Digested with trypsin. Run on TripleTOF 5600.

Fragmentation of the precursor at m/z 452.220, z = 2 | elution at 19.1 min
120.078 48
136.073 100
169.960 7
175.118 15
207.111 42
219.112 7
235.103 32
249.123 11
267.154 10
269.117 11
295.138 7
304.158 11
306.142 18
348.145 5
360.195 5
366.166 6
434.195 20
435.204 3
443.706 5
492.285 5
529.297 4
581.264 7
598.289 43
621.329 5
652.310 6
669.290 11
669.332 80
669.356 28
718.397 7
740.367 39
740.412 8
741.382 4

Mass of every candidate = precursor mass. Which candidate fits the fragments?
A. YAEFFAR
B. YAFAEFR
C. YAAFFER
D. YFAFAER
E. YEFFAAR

Candidate C, YAAFFER. Match counts for b and y ions: 4 for A, 4 for B, 7 for C, 3 for D and 2 for E.

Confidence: 0.98
Annotation:
120.08: F immonium
136.07: Y immonium
175.12: y1
207.11: a2
219.11: internal AF
235.10: b2
304.16: y2
306.14: b3
434.20: y3-17
435.20: b4-18
443.71: precursor-17^2+
581.26: y4-17
598.29: y4
652.31: y5-17
669.33: y5
740.37: y6